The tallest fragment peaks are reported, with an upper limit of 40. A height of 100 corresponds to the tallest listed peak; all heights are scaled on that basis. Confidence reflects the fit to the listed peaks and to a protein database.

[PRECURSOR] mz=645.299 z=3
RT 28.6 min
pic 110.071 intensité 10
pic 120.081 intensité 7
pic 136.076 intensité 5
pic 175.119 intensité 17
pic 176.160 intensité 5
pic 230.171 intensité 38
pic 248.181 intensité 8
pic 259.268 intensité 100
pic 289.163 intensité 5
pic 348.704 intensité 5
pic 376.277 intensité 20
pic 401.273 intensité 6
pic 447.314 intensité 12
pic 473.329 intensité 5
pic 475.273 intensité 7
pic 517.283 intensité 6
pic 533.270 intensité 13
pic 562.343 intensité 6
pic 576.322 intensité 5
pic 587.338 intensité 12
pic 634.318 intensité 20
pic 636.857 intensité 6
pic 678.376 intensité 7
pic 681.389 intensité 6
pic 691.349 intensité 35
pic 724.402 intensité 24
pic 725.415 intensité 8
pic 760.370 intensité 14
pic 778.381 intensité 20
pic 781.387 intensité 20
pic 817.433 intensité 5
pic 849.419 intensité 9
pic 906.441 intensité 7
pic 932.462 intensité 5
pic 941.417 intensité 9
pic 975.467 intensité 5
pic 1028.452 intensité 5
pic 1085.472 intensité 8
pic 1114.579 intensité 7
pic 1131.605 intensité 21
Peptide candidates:
- [+229.1629]-TGSTDSAGSC[+57.0215]FTGTAER | 0.99
Modifications: a TMT 6/10/11-plex tag on the N-terminus and carbamidomethylation on C10; Formula: C74[13C]4H125N22[15N]O32S; Monoisotopic mass: 1932.8686 Da; Bond coverage: 11 of 16; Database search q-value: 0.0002; Protein: D-alanyl-D-alanine carboxypeptidase DacA (dacA, P08750); Measured neutral mass: 1932.875 Da; Order taken from the database: T1-S3, G13-E16
Annotated peaks:
pic 110.071 intensité 10 <unknown>
pic 120.081 intensité 7 <imm(F)>
pic 136.076 intensité 5 <unknown>
pic 175.119 intensité 17 <y1>
pic 176.160 intensité 5 <unknown>
pic 230.171 intensité 38 <whole tag>
pic 248.181 intensité 8 <unknown>
pic 259.268 intensité 100 <unknown>
pic 289.163 intensité 5 <unknown>
pic 348.704 intensité 5 <unknown>
pic 376.277 intensité 20 <unknown>
pic 401.273 intensité 6 <unknown>
pic 447.314 intensité 12 <unknown>
pic 473.329 intensité 5 <unknown>
pic 475.273 intensité 7 <b3>
pic 517.283 intensité 6 <unknown>
pic 533.270 intensité 13 <y5>
pic 562.343 intensité 6 <unknown>
pic 576.322 intensité 5 <b4>
pic 587.338 intensité 12 <unknown>
pic 634.318 intensité 20 <y6>
pic 636.857 intensité 6 <unknown>
pic 678.376 intensité 7 <unknown>
pic 681.389 intensité 6 <unknown>
pic 691.349 intensité 35 <b5>
pic 724.402 intensité 24 <unknown>
pic 725.415 intensité 8 <unknown>
pic 760.370 intensité 14 <b6-H2O>
pic 778.381 intensité 20 <b6>
pic 781.387 intensité 20 <y7>
pic 817.433 intensité 5 <unknown>
pic 849.419 intensité 9 <b7>
pic 906.441 intensité 7 <b8>
pic 932.462 intensité 5 <unknown>
pic 941.417 intensité 9 <y8>
pic 975.467 intensité 5 <b9-H2O>
pic 1028.452 intensité 5 <y9>
pic 1085.472 intensité 8 <y10>
pic 1114.579 intensité 7 <unknown>
pic 1131.605 intensité 21 <unknown>

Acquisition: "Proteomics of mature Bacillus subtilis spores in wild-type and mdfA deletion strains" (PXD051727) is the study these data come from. The sample material stems from Bacillus subtilis PY79. The sample: strain: PY79; material: mature spores; extract: high pH reversed-phase peptide fraction; fraction: 1. Protein digestion was performed with trypsin. MS instrument: Orbitrap Fusion.